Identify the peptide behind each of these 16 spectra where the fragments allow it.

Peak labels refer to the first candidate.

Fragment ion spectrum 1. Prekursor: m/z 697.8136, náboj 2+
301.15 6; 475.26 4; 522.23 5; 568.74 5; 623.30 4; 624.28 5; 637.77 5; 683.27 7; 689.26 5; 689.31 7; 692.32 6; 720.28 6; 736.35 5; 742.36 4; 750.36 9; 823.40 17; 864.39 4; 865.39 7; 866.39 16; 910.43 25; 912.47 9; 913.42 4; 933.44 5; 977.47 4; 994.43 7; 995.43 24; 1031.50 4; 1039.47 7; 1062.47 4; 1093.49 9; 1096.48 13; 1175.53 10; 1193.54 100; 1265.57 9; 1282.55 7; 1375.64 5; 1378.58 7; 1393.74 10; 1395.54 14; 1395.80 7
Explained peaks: nothing assigned
ID: unidentified

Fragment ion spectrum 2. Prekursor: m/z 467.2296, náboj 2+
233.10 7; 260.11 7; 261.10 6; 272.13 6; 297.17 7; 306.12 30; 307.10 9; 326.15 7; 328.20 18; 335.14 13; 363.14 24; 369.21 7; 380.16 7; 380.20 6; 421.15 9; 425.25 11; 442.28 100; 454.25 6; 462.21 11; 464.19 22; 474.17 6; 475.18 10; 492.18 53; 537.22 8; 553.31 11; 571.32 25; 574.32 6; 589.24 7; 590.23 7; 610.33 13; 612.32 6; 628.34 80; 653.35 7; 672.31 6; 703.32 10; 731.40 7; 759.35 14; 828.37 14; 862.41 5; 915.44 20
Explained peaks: nothing assigned
ID: no reliable match

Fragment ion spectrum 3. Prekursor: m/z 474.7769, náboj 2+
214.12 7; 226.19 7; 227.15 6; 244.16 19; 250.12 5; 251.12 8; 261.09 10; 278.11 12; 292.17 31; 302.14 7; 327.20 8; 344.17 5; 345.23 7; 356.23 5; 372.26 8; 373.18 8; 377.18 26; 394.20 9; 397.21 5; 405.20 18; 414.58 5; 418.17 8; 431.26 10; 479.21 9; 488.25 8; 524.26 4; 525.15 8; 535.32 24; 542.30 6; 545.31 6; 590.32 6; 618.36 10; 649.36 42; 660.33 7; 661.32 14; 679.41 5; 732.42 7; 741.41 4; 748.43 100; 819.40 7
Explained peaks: int(VN) = 214.12, y2 = 244.16, int(NY-CO) = 250.12, int(NY) = 278.11, int(YK) = 292.17, y3 = 372.26, int(VNY) = 377.18, b4-NH3 = 397.21, y7^2 = 431.26, y4 = 535.32, y5 = 649.36, y6 = 748.43
ID: SIVNYKPK
Probability: 0.98
Bonds covered: 6 of 7; From protein: Alpha-actinin-1 (Actn1, Q7TPR4); Species: Mus musculus

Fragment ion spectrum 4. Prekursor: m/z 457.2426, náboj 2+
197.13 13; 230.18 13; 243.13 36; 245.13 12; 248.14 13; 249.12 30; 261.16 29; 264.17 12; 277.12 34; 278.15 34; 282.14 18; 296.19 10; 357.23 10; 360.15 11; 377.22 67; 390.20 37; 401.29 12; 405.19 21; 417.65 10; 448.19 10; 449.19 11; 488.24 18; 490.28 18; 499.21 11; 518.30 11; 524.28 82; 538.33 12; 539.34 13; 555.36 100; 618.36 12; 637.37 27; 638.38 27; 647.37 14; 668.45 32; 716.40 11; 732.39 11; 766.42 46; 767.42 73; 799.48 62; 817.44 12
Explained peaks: a2 = 249.12, b2 = 277.12, y2 = 278.15, y3 = 377.22, b3 = 390.20, y4 = 524.28, y5 = 637.37, y6 = 766.42
ID: FELFVMK
Probability: 0.80

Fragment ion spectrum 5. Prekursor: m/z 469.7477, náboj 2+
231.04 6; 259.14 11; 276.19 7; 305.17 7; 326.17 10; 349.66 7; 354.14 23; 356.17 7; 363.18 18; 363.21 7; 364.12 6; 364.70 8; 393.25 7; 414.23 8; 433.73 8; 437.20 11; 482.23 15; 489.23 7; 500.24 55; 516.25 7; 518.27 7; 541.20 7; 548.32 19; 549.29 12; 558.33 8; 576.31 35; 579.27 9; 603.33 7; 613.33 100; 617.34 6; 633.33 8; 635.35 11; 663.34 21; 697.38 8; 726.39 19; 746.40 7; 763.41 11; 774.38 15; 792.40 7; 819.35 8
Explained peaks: b3 = 326.17, int(HSE) = 354.14, y3 = 363.18, y7^2 = 414.23, y4-H2O = 482.23, y4 = 500.24, a5 = 548.32, b5 = 576.31, y5 = 613.33, a6 = 635.35, b6 = 663.34, b7-H2O = 774.38, b7 = 792.40
ID: [Gln->pyro-Glu]-QTLLHSEK
Probability: 0.90
Bonds covered: 6 of 7; From protein: Protein phosphatase 1 regulatory subunit 12A (Ppp1r12a, Q9DBR7); Species: Mus musculus

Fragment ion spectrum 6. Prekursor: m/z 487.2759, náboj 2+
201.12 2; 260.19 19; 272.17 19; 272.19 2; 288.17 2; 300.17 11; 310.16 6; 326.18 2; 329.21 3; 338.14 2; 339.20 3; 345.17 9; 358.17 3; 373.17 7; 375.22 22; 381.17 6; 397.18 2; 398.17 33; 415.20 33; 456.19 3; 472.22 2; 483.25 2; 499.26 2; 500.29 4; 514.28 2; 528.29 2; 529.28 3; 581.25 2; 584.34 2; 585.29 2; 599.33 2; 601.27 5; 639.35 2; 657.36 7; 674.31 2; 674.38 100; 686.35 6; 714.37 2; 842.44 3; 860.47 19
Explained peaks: y2 = 260.19, a2 = 272.17, b2 = 300.17, int(WW) = 373.17, y3 = 375.22, int(WLD) = 415.20, b4 = 599.33, int(WWLD) = 601.27, y5-NH3 = 657.36, y5 = 674.38, b5 = 714.37, y6-H2O = 842.44, y6 = 860.47
ID: LWWLDLK
Probability: 0.30

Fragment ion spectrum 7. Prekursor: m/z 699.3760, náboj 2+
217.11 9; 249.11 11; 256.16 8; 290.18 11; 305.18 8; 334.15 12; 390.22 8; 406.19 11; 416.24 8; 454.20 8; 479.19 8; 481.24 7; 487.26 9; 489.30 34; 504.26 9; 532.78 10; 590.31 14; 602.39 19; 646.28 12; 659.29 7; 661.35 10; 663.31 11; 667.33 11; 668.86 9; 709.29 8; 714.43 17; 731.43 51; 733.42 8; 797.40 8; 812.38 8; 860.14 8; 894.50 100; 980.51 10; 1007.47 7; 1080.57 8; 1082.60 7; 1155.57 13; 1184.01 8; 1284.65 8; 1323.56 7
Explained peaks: nothing assigned
ID: not identified

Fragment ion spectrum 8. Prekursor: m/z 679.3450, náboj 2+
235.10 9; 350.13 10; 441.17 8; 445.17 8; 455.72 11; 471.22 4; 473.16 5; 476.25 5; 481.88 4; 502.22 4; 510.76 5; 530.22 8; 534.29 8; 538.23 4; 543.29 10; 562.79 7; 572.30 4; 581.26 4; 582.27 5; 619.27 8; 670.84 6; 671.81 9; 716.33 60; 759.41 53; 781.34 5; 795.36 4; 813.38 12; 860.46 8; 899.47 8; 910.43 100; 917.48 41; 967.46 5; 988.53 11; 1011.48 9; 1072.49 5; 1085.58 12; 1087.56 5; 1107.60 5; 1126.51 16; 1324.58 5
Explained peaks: nothing assigned
ID: no reliable match

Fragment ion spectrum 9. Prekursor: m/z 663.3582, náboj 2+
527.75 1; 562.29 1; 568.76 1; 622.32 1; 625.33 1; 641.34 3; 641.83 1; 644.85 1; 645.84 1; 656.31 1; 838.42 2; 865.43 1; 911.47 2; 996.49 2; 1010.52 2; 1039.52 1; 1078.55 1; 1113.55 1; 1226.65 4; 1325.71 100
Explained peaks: nothing assigned
ID: no peptide assigned

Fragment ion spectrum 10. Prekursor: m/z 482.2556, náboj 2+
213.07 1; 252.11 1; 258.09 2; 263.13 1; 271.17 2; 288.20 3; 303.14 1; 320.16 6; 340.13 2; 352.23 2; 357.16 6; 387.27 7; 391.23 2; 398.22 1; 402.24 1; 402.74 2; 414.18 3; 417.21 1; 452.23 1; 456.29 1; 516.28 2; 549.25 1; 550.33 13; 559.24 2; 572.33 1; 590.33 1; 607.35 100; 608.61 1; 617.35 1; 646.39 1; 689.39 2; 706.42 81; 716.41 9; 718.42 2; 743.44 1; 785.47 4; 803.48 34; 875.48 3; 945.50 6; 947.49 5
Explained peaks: b2 = 258.09, y2-NH3 = 271.17, y2 = 288.20, int(VGY) = 320.16, b3 = 357.16, y3 = 387.27, y7^2 = 402.24, b4 = 414.18, int(PVGY) = 417.21, y4 = 550.33, b5-H2O = 559.24, y5-NH3 = 590.33, y5 = 607.35, y6-NH3 = 689.39, y6 = 706.42, y7 = 803.48
ID: C[Carbamidomethyl]PVGYVLR
Probability: 0.95
Bonds covered: 6 of 7; From protein: Fibrillin-1 (Fbn1, Q61554); Species: Mus musculus

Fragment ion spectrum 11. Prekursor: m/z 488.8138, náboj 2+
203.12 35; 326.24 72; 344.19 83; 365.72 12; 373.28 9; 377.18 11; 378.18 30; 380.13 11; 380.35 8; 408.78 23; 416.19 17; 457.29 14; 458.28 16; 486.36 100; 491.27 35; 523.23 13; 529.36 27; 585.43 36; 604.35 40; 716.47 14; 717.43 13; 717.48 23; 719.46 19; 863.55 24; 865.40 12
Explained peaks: int(VLL) = 326.24, y3 = 373.28, int(FMV) = 378.18, int(MVLL) = 457.29, y4 = 486.36, b4 = 491.27, y5 = 585.43, b5 = 604.35, y6 = 716.47, b6 = 717.43, y7 = 863.55
ID: LFMVLLLK
Probability: 0.98
Bonds covered: 6 of 7; From protein: Chloride intracellular channel protein 3 (Clic3, Q9D7P7); Species: Mus musculus

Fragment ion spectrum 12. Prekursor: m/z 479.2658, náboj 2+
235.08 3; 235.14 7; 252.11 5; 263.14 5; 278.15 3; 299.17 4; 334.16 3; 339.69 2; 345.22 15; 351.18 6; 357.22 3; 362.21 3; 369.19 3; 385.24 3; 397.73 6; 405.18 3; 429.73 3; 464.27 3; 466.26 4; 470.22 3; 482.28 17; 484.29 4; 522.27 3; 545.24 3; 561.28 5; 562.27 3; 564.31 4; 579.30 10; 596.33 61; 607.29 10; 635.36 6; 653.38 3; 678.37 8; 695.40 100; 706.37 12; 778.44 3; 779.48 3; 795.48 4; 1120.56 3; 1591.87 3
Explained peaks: a2 = 235.14, int(NH) = 252.11, b2 = 263.14, y6-NH3^2 = 339.69, y3 = 345.22, int(VNH) = 351.18, b3 = 362.21, y7^2 = 397.73, y4-H2O = 464.27, y4 = 482.28, y5-NH3 = 579.30, y5 = 596.33, y6-NH3 = 678.37, y6 = 695.40
ID: YVVNHLGR
Probability: 0.95
Bonds covered: 5 of 7; From protein: NADH dehydrogenase [ubiquinone] 1 alpha subcomplex subunit 9, mitochondrial (Ndufa9, Q9DC69); Species: Mus musculus

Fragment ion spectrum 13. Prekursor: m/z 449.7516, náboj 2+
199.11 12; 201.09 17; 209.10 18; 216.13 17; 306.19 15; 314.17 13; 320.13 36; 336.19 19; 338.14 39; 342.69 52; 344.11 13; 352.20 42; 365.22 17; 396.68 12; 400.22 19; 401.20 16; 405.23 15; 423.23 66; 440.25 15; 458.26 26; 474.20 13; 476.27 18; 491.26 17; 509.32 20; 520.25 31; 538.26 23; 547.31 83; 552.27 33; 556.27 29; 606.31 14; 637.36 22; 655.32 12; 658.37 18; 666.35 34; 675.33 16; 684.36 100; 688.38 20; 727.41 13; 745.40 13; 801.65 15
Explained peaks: int(AE) = 201.09, int(HA) = 209.10, y2-H2O = 216.13, int(HAE-H2O) = 320.13, int(HAE) = 338.14, y6^2 = 342.69, b3 = 352.20, int(AELS) = 401.20, b4-H2O = 405.23, b4 = 423.23, y4-H2O = 458.26, y4 = 476.27, y5 = 547.31, b5 = 552.27, y6-H2O = 666.35, y6 = 684.36
ID: TIHAELSK
Probability: 0.70

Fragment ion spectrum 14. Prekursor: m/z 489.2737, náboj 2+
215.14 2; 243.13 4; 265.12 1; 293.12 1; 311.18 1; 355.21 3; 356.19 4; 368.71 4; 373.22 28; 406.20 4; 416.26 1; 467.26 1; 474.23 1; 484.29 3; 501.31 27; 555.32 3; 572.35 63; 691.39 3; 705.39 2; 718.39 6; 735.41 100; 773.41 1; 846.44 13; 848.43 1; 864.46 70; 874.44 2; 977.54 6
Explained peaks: a2 = 215.14, b2 = 243.13, y3-H2O = 355.21, y3-NH3 = 356.19, y3 = 373.22, b3 = 406.20, y4-NH3 = 484.29, y4 = 501.31, y5-NH3 = 555.32, y5 = 572.35, y6-NH3 = 718.39, y6 = 735.41, y7-H2O = 846.44, y7 = 864.46, parent = 977.54
ID: IEYAKPTR
Probability: 0.95
Bonds covered: 5 of 7; From protein: Heterogeneous nuclear ribonucleoprotein L (Hnrnpl, Q8R081); Species: Mus musculus

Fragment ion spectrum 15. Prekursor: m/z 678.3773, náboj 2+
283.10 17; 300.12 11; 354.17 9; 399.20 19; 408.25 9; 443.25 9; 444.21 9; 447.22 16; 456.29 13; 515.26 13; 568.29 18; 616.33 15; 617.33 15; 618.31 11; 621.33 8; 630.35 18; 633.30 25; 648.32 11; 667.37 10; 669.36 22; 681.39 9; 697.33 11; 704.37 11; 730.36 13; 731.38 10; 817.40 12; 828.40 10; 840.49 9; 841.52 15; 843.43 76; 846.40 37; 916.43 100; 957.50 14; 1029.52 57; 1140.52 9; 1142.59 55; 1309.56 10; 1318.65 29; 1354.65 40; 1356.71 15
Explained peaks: nothing assigned
ID: unidentified

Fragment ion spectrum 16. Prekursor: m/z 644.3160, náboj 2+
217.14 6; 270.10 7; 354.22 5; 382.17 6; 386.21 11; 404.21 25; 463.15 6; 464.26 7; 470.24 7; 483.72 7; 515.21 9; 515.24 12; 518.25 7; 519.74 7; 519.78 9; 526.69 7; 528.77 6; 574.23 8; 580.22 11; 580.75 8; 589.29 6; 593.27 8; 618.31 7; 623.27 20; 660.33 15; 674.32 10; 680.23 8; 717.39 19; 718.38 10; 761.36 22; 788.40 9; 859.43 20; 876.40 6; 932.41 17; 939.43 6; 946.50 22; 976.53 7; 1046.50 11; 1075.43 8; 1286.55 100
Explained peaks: y5 = 674.32, y6 = 761.36, y8 = 932.41
ID: LELGNSQQNER
Probability: 0.85
Bonds covered: 3 of 10; From protein: A-kinase anchor protein 9 (Akap9, Q70FJ1); Species: Mus musculus

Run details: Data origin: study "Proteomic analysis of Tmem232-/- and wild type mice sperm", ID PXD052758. The sample was taken from Mus musculus. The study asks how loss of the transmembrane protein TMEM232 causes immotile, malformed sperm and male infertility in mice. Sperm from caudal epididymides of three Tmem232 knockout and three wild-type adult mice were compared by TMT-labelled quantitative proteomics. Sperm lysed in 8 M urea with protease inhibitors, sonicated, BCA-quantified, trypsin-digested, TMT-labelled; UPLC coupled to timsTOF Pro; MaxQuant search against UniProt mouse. For digestion, trypsin was used. Measurements were performed with timsTOF Pro as the instrument. Processing: isotope clusters collapsed and converted to charge 1; other peaks left as measured.